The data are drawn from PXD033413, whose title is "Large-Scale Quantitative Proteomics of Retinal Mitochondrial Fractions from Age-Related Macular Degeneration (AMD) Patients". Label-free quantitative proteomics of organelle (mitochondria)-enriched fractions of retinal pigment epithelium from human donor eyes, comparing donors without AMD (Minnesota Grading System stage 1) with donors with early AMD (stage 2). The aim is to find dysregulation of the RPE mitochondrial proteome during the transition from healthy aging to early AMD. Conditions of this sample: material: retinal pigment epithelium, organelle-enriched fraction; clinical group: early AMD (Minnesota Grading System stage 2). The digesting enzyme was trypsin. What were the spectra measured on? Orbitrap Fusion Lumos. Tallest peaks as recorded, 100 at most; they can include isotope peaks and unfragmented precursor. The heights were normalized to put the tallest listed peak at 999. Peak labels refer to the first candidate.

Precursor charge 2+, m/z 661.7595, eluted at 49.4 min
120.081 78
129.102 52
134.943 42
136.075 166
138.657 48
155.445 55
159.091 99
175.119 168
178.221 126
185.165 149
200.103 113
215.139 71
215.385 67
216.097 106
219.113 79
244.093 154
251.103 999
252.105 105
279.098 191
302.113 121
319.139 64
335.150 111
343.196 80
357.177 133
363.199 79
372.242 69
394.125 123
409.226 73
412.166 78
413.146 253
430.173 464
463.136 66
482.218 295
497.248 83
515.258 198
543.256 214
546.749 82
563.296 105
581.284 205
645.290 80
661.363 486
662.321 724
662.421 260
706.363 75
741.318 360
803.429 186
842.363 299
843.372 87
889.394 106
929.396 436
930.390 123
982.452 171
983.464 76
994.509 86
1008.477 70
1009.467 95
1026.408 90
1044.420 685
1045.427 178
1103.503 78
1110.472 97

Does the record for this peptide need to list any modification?
Modified: yes (carbamidomethylation on C6 and carbamidomethylation on C9).

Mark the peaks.
175.119 [y1 +R] | 335.150 [y2 +C[Carbamidomethyl]] | 482.218 [y3 +F] | 581.284 [y4 +V] | 741.318 [y5 +C[Carbamidomethyl]] | 842.363 [y6 +T] | 929.396 [y7 +S] | 1044.420 [y8 +D] | 279.098 [b2 +DY] | 394.125 [b3 +D] | 1026.408 [y8-H2O] | 251.103 [a2] | 120.081 [imm(F)] | 136.075 [imm(Y)] | 252.105 [a2 iso1] | 843.372 [y6 iso1] | 1045.427 [y8 iso1]

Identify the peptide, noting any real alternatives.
{"DYDSTC[Carbamidomethyl]VFC[Carbamidomethyl]R": 0.99}

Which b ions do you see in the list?
b2 and b3.

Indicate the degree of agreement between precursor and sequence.
The m/z calculates to 661.7606, so the error is -1.7 ppm.